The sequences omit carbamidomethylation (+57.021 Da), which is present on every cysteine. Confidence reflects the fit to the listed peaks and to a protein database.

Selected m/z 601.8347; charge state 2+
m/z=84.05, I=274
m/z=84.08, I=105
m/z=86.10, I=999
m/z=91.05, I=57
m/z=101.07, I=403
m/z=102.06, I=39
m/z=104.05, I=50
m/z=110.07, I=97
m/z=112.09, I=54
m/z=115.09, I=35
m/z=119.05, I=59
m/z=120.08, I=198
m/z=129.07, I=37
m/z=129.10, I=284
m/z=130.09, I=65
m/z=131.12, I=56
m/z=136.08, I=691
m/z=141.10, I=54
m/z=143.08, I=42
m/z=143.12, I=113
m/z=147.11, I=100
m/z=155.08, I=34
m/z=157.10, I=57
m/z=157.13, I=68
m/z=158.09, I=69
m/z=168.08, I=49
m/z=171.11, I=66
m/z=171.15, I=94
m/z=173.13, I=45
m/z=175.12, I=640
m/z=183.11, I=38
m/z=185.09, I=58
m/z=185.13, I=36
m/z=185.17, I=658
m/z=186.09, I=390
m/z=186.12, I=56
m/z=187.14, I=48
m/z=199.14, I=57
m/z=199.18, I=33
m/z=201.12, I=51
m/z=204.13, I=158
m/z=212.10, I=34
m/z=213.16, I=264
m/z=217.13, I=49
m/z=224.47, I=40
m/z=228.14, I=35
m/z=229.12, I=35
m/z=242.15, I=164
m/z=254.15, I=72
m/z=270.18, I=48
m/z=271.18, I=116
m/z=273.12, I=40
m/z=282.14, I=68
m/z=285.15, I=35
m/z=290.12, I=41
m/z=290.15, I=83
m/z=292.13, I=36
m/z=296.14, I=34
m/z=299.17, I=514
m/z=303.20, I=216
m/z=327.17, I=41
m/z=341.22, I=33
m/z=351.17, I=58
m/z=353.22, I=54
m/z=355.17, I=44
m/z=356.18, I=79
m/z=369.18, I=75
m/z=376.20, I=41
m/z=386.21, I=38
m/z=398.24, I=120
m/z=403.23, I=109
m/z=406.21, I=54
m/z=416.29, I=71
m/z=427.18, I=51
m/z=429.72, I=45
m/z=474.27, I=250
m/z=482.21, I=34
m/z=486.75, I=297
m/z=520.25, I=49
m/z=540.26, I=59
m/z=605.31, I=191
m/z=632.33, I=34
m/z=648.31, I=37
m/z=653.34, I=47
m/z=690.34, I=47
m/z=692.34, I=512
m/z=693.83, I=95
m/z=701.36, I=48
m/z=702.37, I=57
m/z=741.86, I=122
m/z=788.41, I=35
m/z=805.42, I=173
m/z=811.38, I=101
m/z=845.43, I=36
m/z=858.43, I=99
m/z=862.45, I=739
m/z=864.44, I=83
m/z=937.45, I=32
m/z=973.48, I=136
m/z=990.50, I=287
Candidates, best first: {"VIQGLSMAIDR": "weak, 50%", "VLQGLSMAIDR": "weak, 50%"}
The I/L forms fit the peaks equally well.
Annotated peaks for the leading candidate:
mz,ion
86.10,imm. L/I
862.45,y8
185.17,a2
175.12,y1
299.17,int. IQG
692.34,y6
101.07,imm. Q
186.09,int. QG
486.75,y9-H2O++
990.50,y9
84.05,imm. Q-NH3
213.16,b2
474.27,y4
605.31,y5
805.42,y7
242.15,int. IQ
973.48,y9-NH3
398.24,b4
143.12,int. GL-CO
403.23,y3
290.15,y2
158.09,y1-NH3
157.13,int. AI-CO
171.11,int. GL
112.09,imm. R-NH3
201.12,int. LS
104.05,imm. M
173.13,int. LS-CO
290.12,int. SMA
273.12,y2-NH3
386.21,y3-NH3
183.11,int. LS-H2O
845.43,y8-NH3
185.13,int. AI
229.12,int. ID
341.22,b3
Probably co-isolated: TGHMILQTLYQNCVK [z=3] - y1 147.11, b3 296.14, y3 406.21, b4 427.18, y4 520.25, b5 540.26, y5 648.31, b6 653.34, y6 811.38

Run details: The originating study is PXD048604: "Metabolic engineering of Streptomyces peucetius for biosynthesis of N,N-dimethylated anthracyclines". Sample organism: Streptomyces peucetius subsp. caesius. The digestion used trypsin. The peptide ions were fragmented by HCD; the mass spectrometer was Q Exactive HF.